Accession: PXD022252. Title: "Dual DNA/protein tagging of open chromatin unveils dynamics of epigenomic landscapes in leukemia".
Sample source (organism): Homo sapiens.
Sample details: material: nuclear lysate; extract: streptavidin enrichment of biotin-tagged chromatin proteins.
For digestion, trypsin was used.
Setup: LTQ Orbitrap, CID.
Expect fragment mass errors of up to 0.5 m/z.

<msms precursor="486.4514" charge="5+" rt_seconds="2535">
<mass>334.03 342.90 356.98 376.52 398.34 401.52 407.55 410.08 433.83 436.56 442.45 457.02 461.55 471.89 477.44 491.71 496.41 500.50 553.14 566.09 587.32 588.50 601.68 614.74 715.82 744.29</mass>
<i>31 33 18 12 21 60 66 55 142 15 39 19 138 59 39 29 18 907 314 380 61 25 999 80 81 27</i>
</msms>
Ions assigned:
500.50 y7²⁺
566.09 y8²⁺ +M
342.90 b1 +[TMT6plex]-L
471.89 b2 +E
553.14 b7²⁺
601.68 b8²⁺ +P
715.82 b10²⁺ +PM
614.74 y14³⁺ or y9²⁺
Candidate: [TMT6plex]-LEDFRVDPPMGEEGNHK[TMT6plex] - almost certain, 99%
Modified residues: a TMT 6/10/11-plex tag on the N-terminus and a TMT 6/10/11-plex tag on K17
Chemical formula: C100[13C]8H168N26[15N]2O33S
Calculated mass: 2427.2258 Da
Precursor error: -2.1 ppm
Matched intensity: 78%
Backbone bonds with an ion: 6 of 16
Protein match: La-related protein 1 (LARP1, Q6PKG0)
Location: 1021-1037
Taxon: Homo sapiens